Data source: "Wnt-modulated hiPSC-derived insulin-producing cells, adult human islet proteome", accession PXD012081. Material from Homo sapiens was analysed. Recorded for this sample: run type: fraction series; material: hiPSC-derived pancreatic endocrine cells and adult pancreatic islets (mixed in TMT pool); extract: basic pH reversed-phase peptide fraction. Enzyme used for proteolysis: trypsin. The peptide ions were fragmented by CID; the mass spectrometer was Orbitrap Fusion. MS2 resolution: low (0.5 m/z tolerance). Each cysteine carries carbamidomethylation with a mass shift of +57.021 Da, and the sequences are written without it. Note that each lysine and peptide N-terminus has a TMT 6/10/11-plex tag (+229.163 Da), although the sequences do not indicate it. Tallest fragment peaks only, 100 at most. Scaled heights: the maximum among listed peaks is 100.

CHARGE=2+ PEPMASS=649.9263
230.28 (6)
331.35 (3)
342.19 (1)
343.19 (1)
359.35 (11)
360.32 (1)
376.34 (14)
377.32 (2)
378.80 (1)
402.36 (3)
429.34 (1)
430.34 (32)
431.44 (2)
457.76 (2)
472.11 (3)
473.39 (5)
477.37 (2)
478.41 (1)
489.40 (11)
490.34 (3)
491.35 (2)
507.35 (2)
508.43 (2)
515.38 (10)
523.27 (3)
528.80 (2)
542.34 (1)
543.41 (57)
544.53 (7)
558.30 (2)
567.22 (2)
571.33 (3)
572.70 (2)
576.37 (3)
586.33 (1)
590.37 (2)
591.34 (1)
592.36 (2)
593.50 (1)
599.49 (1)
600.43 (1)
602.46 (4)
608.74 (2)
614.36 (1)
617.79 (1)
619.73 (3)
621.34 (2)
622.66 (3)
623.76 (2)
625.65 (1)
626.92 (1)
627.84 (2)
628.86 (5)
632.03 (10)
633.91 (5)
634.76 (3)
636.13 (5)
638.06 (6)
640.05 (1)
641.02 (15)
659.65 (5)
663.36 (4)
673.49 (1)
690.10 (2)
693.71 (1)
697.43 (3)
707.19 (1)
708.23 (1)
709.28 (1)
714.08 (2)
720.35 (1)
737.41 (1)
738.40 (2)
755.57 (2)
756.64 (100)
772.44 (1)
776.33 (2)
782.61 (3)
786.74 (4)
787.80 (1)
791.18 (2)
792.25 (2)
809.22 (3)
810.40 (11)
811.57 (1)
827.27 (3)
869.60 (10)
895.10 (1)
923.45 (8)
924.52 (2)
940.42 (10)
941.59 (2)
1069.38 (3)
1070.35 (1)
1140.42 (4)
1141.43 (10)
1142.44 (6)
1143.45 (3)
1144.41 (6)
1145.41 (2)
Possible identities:
1) EALPGIIK | 0.99
PTMs: only the fixed ones | Matched intensity: 62% | Bonds covered: 7 of 7 | Precursor neutral mass: 1297.838 Da | Order taken from the database: none
Fragment assignments:
- 756.64: y5
- 543.41: b3
- 430.34: b2
- 641.02: precursor-H2O 2+
- 376.34: y1
- 810.40: b6
- 359.35: b1
- 489.40: y2
- 515.38: a3
- 869.60: y6
- 940.42: y7
- 544.53: b3 13C
- 659.65: y4
- 602.46: y3
- 402.36: a2
- 331.35: a1
- 697.43: b5
- 490.34: y2 13C
- 941.59: y7 13C
- 377.32: y1 13C
- 431.44: b2 13C
- 360.32: b1 13C
- 811.57: b6 13C